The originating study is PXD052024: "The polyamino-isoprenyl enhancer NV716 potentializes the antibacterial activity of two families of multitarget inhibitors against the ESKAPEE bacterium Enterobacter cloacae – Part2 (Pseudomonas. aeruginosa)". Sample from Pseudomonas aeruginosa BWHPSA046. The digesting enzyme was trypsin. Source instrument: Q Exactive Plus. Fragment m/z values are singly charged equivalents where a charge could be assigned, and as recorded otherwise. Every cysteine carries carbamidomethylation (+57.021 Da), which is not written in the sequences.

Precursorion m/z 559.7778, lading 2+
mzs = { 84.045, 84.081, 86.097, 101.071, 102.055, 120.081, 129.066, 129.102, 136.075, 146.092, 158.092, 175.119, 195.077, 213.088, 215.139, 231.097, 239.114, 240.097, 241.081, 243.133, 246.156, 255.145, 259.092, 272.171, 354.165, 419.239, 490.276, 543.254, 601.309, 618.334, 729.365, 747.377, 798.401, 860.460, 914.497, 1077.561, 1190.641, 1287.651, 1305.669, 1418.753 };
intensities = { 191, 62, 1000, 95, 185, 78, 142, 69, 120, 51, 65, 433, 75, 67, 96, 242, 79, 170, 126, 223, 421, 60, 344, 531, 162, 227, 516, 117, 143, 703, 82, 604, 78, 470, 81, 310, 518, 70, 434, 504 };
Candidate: EELEQAFPR (prob. 0.99)
PTMs: none | Formula: C49H75N13O17 | Precursor mass error: +0.6 ppm | Cleavages seen: 7 of 8 | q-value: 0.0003 | Measured neutral mass: 1117.541 Da
Interpreted peaks: 84.05 is E-H2O immonium, 86.10 is L/I immonium, 101.07 is Q immonium, 102.06 is a1, 120.08 is F immonium, 158.09 is y1-NH3, 175.12 is y1, 215.14 is int. EL-CO, 231.10 is a2, 241.08 is b2-H2O, 243.13 is int. EL, 255.15 is y2-NH3, 259.09 is b2, 272.17 is y2, 354.17 is b3-H2O, 419.24 is y3, 490.28 is y4, 601.31 is y5-NH3, 618.33 is y5, 729.37 is y6-H2O, 747.38 is y6, 860.46 is y7